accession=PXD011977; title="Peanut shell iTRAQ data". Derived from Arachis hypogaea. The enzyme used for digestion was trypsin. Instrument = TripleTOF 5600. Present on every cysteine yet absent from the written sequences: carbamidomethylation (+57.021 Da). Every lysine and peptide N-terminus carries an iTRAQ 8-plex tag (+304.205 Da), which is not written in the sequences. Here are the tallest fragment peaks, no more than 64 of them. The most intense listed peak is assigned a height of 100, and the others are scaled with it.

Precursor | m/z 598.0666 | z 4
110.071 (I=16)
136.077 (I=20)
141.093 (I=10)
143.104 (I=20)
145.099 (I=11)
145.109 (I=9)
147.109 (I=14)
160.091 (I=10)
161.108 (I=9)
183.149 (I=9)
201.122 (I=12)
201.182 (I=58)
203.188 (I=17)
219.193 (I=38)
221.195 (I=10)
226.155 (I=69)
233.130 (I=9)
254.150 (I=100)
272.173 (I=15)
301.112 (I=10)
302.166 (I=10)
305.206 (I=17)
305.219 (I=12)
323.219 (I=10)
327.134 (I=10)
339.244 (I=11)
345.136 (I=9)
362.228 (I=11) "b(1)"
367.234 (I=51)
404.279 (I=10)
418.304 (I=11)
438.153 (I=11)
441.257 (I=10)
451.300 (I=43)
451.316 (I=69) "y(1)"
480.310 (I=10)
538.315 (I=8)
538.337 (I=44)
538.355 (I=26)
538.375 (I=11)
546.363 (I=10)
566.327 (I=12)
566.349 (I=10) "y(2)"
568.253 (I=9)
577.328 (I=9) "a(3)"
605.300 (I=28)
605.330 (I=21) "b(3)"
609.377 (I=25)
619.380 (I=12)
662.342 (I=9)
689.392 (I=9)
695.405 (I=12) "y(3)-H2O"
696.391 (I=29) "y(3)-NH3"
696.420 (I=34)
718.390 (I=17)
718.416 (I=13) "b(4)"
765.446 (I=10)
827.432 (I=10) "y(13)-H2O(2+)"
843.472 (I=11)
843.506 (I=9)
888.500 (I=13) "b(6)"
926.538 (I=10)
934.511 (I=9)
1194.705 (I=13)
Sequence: GENIVAITSGANMNFDK - 90%
Modifications: only the fixed ones | Formula: C89[13C]14H169N27[15N]2O33S | Calculated monoisotopic mass: 2388.2569 Da | Mass error: -8.2 ppm | Share of listed intensity explained: 16% | Bond coverage: 6 of 16 | Source protein: Threonine dehydratase (Ahy_A02g005563, A0A445E735) | Protein positions: 428-444 | Order taken from the database: E2-N3, V5-A6, I7-F15